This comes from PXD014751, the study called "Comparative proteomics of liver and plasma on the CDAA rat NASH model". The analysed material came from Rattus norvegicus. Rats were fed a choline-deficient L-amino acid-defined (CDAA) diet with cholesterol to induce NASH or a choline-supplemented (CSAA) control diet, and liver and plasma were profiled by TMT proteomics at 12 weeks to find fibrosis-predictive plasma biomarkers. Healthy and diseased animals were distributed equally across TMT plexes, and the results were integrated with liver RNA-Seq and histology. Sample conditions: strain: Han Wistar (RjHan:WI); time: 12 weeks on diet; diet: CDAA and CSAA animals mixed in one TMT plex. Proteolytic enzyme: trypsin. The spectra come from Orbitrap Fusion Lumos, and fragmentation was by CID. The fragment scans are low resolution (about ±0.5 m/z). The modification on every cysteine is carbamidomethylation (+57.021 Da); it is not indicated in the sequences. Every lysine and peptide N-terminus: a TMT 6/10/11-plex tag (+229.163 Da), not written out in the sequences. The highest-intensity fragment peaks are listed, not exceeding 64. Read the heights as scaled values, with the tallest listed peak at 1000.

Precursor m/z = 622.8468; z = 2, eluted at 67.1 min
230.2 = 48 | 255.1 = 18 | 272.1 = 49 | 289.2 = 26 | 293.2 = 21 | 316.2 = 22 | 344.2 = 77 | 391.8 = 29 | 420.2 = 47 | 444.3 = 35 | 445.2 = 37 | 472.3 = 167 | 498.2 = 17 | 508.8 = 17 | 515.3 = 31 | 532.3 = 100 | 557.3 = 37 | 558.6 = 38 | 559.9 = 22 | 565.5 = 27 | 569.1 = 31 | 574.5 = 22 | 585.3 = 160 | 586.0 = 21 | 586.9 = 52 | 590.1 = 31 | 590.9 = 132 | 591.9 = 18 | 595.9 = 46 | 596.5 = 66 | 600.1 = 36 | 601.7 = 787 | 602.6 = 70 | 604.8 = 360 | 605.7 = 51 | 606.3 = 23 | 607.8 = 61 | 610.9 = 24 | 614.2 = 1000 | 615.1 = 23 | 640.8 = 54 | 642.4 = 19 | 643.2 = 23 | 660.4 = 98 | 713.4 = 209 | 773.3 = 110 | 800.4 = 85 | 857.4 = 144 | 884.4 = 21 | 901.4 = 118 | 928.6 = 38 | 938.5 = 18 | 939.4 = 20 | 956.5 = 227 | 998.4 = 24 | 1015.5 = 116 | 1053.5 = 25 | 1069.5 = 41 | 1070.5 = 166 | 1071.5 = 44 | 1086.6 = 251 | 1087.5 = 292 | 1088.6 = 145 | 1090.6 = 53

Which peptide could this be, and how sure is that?
NQLQSGVNR (0.99)

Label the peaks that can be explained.
614.2 = p-H2O^2+; 956.5 = b7; 713.4 = b4; 472.3 = b2; 1070.5 = b8; 585.3 = b3; 857.4 = b6; 901.4 = y8; 773.3 = y7; 532.3 = y5; 660.4 = y6; 800.4 = b5; 344.2 = b1; 272.1 = y2-NH3; 1071.5 = b8 isotope; 928.6 = a7; 557.3 = a3; 445.2 = y4; 444.3 = a2; 515.3 = y5-NH3; 289.2 = y2; 1053.5 = b8-NH3; 643.2 = y6-NH3; 316.2 = a1; 884.4 = y8-NH3; 939.4 = b7-NH3; 642.4 = y6-H2O; 938.5 = b7-H2O

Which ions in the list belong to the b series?
b1, b2, b3, b4, b5, b6, b7 and b8.

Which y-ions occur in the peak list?
y2, y4, y5, y6, y7 and y8.

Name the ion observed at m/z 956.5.
The peak at m/z 956.5 is the ion b7, which here means the first 7 residues (NQLQSGV), charge 1+.

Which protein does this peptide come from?
Cytoplasmic dynein 1 heavy chain 1 (Dync1h1, P38650), residues 241 to 249 (not unique: other genes encoding it, 1).